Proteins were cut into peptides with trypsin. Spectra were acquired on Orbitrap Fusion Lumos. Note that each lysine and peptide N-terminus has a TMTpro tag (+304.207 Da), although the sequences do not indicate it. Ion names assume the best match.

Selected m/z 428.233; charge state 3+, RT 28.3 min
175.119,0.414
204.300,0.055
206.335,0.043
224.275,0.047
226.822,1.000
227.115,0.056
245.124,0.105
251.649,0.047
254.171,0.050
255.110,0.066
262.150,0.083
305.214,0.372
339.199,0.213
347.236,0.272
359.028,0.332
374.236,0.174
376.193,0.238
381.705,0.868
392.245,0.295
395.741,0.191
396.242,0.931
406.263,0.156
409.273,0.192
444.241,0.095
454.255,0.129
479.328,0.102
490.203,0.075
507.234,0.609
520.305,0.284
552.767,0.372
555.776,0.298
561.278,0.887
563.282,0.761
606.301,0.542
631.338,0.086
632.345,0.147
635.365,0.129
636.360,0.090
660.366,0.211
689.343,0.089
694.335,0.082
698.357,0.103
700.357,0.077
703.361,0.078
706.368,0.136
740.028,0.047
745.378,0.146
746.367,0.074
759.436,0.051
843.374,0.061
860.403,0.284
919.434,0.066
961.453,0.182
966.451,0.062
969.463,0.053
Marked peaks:
ion	m/z
y(1) +R	175.12
y(2) +S	262.15
y(3) +N	376.19
y(4) +M	507.23
y(5) +V	606.30
y(6)(2+) +R	381.71
b(1) +T	406.26
b(3)(2+) +DR	339.20
b(5)(2+) +VM	454.26
y(2)-NH3	245.12
y(4)-NH3	490.20
y(6)-NH3	745.38
y(7)-NH3	860.40
b(3)-NH3	660.37
b(4)-NH3	759.44
cleaved tag	305.21
Best match: TDRVMNSR, probability 0.99
Calculated mass: 1281.6784 Da | Share of listed intensity explained: 36% | Bonds covered: 7 of 7 | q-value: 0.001 | Residues whose order the peaks leave open: none